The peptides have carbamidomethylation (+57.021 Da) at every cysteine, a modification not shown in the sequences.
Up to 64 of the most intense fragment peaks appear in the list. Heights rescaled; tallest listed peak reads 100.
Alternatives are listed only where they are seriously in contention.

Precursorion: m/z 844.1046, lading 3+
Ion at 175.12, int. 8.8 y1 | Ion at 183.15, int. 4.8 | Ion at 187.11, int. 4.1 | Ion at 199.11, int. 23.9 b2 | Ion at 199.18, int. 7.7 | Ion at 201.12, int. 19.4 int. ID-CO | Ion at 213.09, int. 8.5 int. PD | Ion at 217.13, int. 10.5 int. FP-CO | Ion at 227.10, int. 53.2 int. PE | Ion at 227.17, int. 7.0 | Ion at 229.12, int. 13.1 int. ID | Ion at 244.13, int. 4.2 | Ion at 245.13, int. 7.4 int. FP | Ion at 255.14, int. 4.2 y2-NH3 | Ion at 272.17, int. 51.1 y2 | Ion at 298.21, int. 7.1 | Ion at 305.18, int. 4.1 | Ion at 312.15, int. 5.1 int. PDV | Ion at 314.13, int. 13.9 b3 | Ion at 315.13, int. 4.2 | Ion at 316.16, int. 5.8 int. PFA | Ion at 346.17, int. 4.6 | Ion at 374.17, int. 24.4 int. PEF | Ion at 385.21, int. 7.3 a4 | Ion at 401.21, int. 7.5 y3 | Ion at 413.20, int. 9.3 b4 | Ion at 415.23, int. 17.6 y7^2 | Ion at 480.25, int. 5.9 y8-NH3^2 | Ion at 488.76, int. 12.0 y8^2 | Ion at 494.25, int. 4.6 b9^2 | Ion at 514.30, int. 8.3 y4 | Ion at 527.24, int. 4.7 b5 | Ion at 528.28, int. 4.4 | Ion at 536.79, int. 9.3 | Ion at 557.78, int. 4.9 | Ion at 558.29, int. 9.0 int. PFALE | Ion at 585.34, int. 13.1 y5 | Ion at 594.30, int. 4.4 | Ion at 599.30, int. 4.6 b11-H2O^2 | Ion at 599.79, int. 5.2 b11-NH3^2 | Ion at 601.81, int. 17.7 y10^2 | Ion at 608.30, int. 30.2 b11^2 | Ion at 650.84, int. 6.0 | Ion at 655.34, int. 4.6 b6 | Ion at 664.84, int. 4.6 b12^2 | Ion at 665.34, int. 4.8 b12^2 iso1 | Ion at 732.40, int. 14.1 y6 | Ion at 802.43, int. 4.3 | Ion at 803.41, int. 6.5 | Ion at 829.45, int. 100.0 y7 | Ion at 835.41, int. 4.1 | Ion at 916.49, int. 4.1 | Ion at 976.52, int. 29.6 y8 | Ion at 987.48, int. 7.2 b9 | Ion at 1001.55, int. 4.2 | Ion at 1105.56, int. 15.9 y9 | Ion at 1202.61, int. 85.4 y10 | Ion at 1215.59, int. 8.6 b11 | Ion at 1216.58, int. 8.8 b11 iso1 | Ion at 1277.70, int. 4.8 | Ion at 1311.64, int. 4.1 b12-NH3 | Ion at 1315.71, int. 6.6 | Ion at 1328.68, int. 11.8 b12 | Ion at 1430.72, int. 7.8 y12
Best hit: TPDVNKQGFIDLPEFPFALEPR (very high, 99%)
Chemical formula: C118H176N28O34
Precursor error: +0.6 ppm
Matched intensity: 86%
From protein: Hcy-binding domain-containing protein (TRIADDRAFT_63716, B3RR62)
Position in protein: 293-314
Observed mass: 2529.292 Da
Residues the ladder does not order: T1-P2, Q7-F9

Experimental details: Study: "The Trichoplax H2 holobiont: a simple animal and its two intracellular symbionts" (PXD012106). This one is from Trichoplax sp. H2. Sample conditions: material: whole animals. Peptides were produced with trypsin as the protease. Acquisition: HCD on Q Exactive.